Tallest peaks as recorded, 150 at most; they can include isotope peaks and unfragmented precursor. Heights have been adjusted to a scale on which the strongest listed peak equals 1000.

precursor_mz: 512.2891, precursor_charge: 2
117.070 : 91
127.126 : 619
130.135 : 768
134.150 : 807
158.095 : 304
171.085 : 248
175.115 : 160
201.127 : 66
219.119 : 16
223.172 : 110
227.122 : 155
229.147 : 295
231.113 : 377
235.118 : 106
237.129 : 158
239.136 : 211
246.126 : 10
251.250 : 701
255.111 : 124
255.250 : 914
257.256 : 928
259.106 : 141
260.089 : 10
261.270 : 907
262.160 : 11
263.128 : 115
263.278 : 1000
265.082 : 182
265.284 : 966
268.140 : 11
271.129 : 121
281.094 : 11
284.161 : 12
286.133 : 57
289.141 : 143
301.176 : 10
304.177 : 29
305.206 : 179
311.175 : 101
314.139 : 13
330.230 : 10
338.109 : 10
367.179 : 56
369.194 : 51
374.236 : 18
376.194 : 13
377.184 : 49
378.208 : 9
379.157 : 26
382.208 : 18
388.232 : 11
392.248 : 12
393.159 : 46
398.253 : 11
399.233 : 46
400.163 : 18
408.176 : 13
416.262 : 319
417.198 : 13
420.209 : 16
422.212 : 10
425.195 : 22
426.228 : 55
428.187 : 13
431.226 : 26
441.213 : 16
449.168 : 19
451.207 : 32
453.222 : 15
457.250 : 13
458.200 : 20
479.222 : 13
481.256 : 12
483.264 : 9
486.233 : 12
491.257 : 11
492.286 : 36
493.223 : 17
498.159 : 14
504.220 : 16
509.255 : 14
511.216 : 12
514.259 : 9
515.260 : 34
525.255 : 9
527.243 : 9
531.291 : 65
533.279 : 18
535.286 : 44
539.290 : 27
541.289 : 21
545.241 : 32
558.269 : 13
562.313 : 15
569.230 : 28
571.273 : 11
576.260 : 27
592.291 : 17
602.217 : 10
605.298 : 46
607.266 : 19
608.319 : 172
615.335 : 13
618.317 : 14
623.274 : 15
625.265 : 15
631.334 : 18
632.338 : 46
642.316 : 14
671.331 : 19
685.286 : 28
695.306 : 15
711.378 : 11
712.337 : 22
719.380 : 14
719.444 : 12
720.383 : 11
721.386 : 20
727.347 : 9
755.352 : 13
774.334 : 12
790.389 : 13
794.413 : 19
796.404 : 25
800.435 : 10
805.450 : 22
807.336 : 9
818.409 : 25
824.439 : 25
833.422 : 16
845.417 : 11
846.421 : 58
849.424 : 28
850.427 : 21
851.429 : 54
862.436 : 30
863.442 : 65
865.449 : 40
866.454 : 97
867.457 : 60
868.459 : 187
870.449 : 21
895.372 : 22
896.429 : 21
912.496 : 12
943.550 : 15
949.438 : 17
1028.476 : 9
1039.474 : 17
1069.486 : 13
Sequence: (+304.21)-STDIGAR (fairly high, 90%)
PTMs: a TMTpro tag on the N-terminus
Monoisotopic mass: 1022.5681 Da
Precursor error: -4.4 ppm
Explained intensity: 22%
Backbone bonds with an ion: 3 of 6
Observed mass: 1022.564 Da
Order not fixed by the main ion series: I4-R7
Fragment assignments: y_4 at 416.262 | y_5 +D at 531.291 | y_6 +T at 632.338 | b_1 +(+304.21)-S at 392.248 | b_3 +TD at 608.319 | y_1-NH3 at 158.095 | y_4-H2O at 398.253 | y_4-NH3 at 399.233 | y_5-NH3 at 514.259 | tag reporter at 127.126 | tag reporter at 130.135 | tag reporter at 134.150

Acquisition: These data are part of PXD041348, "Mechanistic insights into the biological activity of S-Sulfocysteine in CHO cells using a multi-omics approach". The specimen is from Cricetulus griseus. Sample details: run type: fraction series; strain: CHO-K1 GS; material: cells; extract: tryptic peptides, high pH reversed-phase fraction; fraction: fraction 1. Proteins were subjected to digestion with trypsin. Spectrometer: timsTOF Pro.